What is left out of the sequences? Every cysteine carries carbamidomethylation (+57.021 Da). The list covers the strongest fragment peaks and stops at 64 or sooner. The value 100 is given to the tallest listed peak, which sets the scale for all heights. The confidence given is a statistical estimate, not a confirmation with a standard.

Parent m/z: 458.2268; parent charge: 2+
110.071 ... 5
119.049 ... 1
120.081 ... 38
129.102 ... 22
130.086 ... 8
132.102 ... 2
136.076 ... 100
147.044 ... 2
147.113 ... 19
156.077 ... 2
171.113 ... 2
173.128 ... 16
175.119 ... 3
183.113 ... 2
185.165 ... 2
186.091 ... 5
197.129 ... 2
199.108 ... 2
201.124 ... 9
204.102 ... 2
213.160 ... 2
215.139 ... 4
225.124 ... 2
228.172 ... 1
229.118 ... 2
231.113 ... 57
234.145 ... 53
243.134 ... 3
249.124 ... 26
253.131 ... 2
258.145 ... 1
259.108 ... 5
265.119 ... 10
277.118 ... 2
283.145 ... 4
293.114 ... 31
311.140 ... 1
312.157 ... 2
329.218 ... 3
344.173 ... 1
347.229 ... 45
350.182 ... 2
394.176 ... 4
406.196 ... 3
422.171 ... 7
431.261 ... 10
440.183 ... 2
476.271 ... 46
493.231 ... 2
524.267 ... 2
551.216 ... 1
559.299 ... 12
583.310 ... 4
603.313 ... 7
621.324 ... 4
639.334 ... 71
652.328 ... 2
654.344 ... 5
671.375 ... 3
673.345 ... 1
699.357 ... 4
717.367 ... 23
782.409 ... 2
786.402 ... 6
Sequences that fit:
1) EFYELSK: 99%
Modified residues: none
Formula: C43H62N8O14
Theoretical neutral mass: 914.4385 Da
Precursor mass error: +0.5 ppm
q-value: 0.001
Order not fixed by the main ion series: none
Identified fragments:
imm Y: 136.076
y5: 639.334
y2: 234.145
y4: 476.271
y3: 347.229
imm F: 120.081
internal-YE: 293.114
a2: 249.124
y1-H2O: 129.102
y1: 147.113
internal-LS-CO: 173.128
internal-YE-CO: 265.119
internal-LS: 201.124
y1-NH3: 130.086
b3-H2O: 422.171
y6: 786.402
b2-H2O: 259.108
y5-H2O: 621.324
internal-EL-CO: 215.139
internal-FY-CO: 283.145
internal-YEL: 406.196
y3-H2O: 329.218
internal-EL: 243.134
b3: 440.183
b2: 277.118
internal-YELS: 493.231
internal-LS-H2O: 183.113
internal-EL-H2O: 225.124
b4-H2O: 551.216
internal-FY: 311.140

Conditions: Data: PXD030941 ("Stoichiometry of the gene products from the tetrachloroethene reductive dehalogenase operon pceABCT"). Digestion enzyme: trypsin. Tandem mass spectra were obtained on Orbitrap Exploris 480.